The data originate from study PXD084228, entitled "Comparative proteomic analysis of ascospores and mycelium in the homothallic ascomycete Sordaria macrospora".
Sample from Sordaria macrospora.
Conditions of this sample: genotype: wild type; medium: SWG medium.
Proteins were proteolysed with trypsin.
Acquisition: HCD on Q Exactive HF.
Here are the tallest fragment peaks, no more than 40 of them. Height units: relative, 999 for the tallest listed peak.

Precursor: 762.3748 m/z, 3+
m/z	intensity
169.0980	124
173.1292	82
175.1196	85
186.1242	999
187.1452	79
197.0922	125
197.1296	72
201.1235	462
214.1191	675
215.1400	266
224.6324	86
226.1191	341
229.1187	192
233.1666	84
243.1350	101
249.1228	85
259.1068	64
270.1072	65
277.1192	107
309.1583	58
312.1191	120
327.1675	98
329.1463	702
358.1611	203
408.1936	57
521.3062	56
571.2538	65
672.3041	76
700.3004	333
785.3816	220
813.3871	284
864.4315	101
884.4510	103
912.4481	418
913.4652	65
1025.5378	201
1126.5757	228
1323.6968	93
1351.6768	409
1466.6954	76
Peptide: NVDIEFTDPQTLVISGHS(fo)ER, probability 45%; else NVDIEFTDPQTLVIS(fo)GHSER, probability 45%; else something unlisted, probability 10%
Positional isomers that this scan does not fully resolve.
Taxon: Sordaria macrospora | Neutral mass: 2284.103 Da
Assigned peaks (first sequence):
173.1292 → internal-IS-CO
175.1196 → y1
186.1242 → a2
187.1452 → internal-TL-CO
197.0922 → b2-NH3
197.1296 → internal-TL-H2O
201.1235 → internal-IS
214.1191 → b2
215.1400 → internal-TL
226.1191 → internal-PQ
229.1187 → internal-DI
243.1350 → internal-IE
249.1228 → internal-FT
259.1068 → internal-EF-H2O
277.1192 → internal-EF
309.1583 → internal-PQT-H2O
312.1191 → b3-NH3
327.1675 → internal-PQT
329.1463 → b3
358.1611 → internal-DIE
700.3004 → y6
813.3871 → y7
912.4481 → y8
1025.5378 → y9
1126.5757 → y10
1351.6768 → y12
1466.6954 → y13